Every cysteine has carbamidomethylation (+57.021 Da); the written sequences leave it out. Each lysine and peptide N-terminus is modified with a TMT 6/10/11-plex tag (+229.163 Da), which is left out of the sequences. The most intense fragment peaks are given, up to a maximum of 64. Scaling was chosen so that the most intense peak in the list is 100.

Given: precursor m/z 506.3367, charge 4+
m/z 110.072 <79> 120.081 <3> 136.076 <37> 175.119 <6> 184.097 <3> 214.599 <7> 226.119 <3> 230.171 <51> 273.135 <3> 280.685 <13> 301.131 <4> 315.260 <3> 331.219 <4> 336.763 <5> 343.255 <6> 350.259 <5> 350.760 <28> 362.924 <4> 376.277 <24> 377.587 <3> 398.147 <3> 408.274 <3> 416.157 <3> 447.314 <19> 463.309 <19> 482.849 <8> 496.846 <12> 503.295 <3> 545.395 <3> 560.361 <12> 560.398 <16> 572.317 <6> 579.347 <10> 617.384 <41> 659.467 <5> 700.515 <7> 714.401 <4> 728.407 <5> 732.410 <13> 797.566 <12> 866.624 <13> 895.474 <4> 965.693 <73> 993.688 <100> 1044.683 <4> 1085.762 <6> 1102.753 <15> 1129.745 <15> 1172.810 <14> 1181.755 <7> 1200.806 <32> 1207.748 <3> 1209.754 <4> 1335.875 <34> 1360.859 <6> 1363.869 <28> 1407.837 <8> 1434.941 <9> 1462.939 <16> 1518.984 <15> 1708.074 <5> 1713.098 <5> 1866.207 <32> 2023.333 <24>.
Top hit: KGKAQYVLAK
Est. probability: 99%
Modified residues: only the fixed ones
Formula: C83[13C]16H168N18[15N]4O21
Calculated mass: 2021.3173 Da
Explained intensity: 30%
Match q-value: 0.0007
Protein match: THUMP domain-containing protein 1 (THUMPD1, Q9NXG2)
Protein's organism: Homo sapiens
Order not shown by the fragments: K1-Q5
Explained peaks: 376.277 (y1), 447.314 (y2), 560.398 (y3), 659.467 (y4), 1200.806 (b5), 1363.869 (b6), 1462.939 (b7), 1172.810 (a5), 1335.875 (a6), 1434.941 (a7), 136.076 (immonium Y), 230.171 (cleaved tag)

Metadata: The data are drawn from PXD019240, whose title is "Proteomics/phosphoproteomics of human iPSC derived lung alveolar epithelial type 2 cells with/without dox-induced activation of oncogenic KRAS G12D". The biological material was derived from Homo sapiens. Sample details: strain: iPSC line with NKX2-1 GFP and SFTPC tdTomato reporters; material: iPSC-derived alveolar epithelial type 2 cells; genotype: doxycycline-inducible KRAS G12D in AAVS1; extract: whole proteome; tmt mix: doxycycline vs vehicle. Digestion: trypsin. Instrument for these spectra: Q Exactive HF-X. These are deconvoluted peaks, so an ion of higher charge, the precursor included, can appear at its 1+ m/z.